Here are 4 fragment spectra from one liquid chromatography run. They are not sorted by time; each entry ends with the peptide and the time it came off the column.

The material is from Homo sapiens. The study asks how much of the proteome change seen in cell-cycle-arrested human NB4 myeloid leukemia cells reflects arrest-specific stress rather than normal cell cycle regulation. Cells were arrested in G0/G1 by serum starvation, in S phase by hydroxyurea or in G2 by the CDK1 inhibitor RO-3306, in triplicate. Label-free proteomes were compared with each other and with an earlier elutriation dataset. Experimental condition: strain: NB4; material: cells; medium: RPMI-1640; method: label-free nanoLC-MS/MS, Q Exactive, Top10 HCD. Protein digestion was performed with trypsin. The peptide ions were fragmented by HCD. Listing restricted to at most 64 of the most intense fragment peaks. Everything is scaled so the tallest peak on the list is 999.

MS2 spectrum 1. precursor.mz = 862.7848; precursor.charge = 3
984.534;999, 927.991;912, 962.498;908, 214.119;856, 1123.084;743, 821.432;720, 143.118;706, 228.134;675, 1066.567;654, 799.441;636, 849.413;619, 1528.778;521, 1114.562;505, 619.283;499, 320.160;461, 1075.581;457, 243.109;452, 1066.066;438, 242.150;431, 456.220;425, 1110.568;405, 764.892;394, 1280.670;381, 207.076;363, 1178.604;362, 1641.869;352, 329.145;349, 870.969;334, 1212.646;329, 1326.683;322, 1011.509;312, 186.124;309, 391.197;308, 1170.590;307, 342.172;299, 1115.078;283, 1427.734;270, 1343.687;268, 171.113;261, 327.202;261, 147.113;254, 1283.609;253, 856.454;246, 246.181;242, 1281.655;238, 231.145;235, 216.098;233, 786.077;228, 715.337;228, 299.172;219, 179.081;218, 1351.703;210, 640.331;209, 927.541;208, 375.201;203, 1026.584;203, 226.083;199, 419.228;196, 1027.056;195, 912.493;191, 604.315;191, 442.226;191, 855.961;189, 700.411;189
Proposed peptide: (+43.01)-GLQNYLNVITTNHILSNC(+57.02)ELVK, high, 99%
Annotation: 984.534 y17^2; 927.991 y16^2; 962.498 y8; 214.119 b2; 1123.084 y19^2; 821.432 y14^2; 228.134 int(LN); 1066.567 y18^2 M+1; 849.413 y7; 1528.778 y13; 619.283 b5; 1075.581 y9; 243.109 int(QN); 1066.066 y18^2; 242.150 int(LQ); 456.220 b4; 764.892 y13^2; 1178.604 y20-NH3^2; 1641.869 y14; 870.969 y15^2; 1212.646 y10; 1326.683 y11; 186.124 a2; 391.197 int(NYL); 1427.734 y12; 327.202 int(LNV); 147.113 y1; 246.181 y2; 216.098 int(TN); 715.337 b6-NH3
RT (min): 108.5

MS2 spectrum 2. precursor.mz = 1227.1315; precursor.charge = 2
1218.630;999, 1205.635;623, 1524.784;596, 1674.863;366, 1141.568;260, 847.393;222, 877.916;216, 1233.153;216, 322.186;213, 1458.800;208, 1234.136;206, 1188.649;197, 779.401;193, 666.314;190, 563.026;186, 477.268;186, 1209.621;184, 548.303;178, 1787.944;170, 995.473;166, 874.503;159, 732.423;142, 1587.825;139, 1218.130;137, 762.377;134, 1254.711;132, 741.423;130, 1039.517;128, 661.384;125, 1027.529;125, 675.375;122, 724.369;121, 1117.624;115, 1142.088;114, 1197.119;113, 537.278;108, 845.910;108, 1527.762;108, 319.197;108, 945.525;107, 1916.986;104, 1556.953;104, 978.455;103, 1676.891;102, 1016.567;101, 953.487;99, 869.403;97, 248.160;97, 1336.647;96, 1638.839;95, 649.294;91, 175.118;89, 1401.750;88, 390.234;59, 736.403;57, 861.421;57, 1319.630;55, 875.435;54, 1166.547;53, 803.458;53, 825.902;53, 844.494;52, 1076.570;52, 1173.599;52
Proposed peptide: (+43.01)-KVEHEISEGNVATAAAAALASAATK, high, 99%
Annotation: 1218.630 precursor-NH3^2; 1674.863 y19; 1141.568 y24^2; 1458.800 y17; 1188.649 y14; 779.401 b6; 666.314 b5; 477.268 y5; 548.303 y6; 1787.944 y20; 995.473 b8; 874.503 y10; 732.423 y8; 1587.825 y18; 1218.130 precursor-H2O^2; 762.377 b6-NH3; 661.384 y7; 1027.529 y22^2; 1117.624 y13; 537.278 b4; 319.197 y3; 945.525 y11; 1916.986 y21; 978.455 b8-NH3; 1016.567 y12; 953.487 b19^2; 248.160 y2; 1336.647 b12; 649.294 b5-NH3; 1401.750 y16; 390.234 y4; 861.421 b17^2; 1319.630 b12-NH3; 1166.547 b10; 803.458 y9; 825.902 b16^2
RT (min): 87.2

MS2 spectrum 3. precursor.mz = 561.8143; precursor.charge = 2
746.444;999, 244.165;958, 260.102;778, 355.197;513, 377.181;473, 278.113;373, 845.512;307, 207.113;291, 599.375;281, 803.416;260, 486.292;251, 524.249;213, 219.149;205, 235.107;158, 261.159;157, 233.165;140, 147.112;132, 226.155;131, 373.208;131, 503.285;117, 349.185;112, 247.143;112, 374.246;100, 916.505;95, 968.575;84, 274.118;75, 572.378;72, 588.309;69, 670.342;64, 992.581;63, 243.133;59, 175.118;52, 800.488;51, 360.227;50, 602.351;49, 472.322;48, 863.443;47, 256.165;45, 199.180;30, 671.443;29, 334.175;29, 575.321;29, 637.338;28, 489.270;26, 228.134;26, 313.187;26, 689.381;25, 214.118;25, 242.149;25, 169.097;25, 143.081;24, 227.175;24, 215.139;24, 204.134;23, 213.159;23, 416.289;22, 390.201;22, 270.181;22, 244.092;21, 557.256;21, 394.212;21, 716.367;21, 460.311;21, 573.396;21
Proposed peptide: (+43.01)-SFVFILEPK, high, 99%
Annotation: 746.444 y6; 244.165 y2; 260.102 b2-H2O; 355.197 y3-H2O; 377.181 b3; 278.113 b2; 845.512 y7; 599.375 y5; 486.292 y4; 524.249 b4; 219.149 int(FV-CO); 261.159 int(FI); 233.165 int(FI-CO); 147.112 y1; 226.155 y2-H2O; 373.208 y3; 503.285 int(FILE); 349.185 a3; 247.143 int(FV); 374.246 int(FIL); 992.581 y8; 243.133 int(LE); 360.227 int(VFI); 199.180 int(IL-CO); 637.338 b5; 227.175 int(IL); 215.139 int(LE-CO); 394.212 int(FVF)
RT (min): 115.0

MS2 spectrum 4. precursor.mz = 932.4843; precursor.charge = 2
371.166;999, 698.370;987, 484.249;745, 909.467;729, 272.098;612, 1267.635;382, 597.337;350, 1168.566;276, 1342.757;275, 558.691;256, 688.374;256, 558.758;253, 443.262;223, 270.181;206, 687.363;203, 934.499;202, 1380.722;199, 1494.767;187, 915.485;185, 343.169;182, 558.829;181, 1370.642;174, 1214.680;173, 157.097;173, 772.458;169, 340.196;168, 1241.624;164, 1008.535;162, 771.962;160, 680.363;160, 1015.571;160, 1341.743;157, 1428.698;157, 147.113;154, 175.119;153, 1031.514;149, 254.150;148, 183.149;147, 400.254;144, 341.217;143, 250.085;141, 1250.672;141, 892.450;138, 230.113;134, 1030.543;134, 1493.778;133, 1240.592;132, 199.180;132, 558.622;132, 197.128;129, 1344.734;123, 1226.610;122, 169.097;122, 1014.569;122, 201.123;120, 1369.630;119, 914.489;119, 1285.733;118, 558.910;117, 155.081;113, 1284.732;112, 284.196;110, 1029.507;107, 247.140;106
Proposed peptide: (+43.01)-NNVLIVC(+57.02)VPNPPIDEK, high, 99%
Annotation: 371.166 b3; 698.370 y6; 484.249 b4; 909.467 y8; 272.098 b2; 1267.635 y11; 597.337 b5; 1168.566 y10; 1380.722 y12; 343.169 a3; 1008.535 y9; 680.363 y6-H2O; 147.113 y1; 892.450 y8-NH3; 197.128 int(VP)
RT (min): 96.9